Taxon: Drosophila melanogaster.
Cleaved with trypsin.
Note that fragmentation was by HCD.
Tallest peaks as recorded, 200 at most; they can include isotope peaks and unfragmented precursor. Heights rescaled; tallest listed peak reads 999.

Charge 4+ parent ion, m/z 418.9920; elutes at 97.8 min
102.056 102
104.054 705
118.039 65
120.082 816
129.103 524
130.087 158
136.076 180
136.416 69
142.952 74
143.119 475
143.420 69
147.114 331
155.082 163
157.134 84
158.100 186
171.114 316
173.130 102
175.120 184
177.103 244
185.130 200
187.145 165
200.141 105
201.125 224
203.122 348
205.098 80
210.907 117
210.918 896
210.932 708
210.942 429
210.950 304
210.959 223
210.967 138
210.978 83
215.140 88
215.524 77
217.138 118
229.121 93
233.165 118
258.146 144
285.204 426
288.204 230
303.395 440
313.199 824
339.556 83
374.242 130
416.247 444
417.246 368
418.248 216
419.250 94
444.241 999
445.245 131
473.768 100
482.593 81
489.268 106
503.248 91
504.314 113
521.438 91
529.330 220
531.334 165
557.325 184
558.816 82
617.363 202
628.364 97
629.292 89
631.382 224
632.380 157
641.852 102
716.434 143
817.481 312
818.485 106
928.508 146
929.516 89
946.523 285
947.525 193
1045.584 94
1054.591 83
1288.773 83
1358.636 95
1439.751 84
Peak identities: 147.114 is y1 | 374.242 is y3 | 489.268 is y4 | 617.363 is y5 | 716.434 is y6 | 817.481 is y7 | 946.523 is y8 | 473.768 is y8++ | 1045.584 is y9 | 558.816 is y10++ | 313.199 is b3 | 444.241 is b4 | 557.325 is b5 | 628.364 is b6 | 129.103 is y1-H2O | 130.087 is y1-NH3 | 928.508 is y8-H2O | 641.852 is b12-NH3++ | 285.204 is a3 | 416.247 is a4 | 529.330 is a5 | 102.056 is immonium E | 104.054 is immonium M | 445.245 is b4 isotope | 818.485 is y7 isotope | 929.516 is y8-H2O isotope | 947.525 is y8 isotope
Peptide call: RGVMLAVETVKDNLK (secure)
Molecular formula: C72H129N21O22S
Theoretical neutral mass: 1671.9342 Da
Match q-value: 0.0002